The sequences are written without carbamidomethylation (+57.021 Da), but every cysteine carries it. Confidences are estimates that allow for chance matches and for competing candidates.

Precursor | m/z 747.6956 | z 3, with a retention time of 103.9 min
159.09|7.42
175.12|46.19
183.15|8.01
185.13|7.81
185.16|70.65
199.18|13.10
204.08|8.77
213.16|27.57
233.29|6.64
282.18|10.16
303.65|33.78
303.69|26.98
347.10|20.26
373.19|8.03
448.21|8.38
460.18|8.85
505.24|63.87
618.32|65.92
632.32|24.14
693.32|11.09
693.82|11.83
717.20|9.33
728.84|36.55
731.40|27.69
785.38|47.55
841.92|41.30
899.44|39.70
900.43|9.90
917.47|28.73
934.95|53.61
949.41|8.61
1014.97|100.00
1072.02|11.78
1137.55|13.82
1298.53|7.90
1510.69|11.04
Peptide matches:
* VLCADLLAPEGYGEIIGGSER plus a sodium ion in place of a proton (+21.982 Da), site not determined | 0.90
Organism: Streptococcus mutans
Neutral mass: 2240.065 Da
Peak annotations:
1014.97  y19^2
185.16  a2
618.32  y6
505.24  y5
934.95  y18^2
785.38  y15^2
175.12  y1
841.92  y16^2
899.44  y17^2
728.84  y14^2
917.47  y9
731.40  y7
213.16  b2
347.10  int(CAD)
1137.55  y11
693.82  y13^2 isotope
693.32  y13^2
1510.69  b14
282.18  int(LAP)
900.43  y9-NH3
460.18  int(LCAD)
448.21  y4
373.19  b3
185.13  int(LA)

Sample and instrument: Origin (species): Streptococcus mutans serotype C. Protein cleavage by trypsin. Spectra from Q Exactive HF.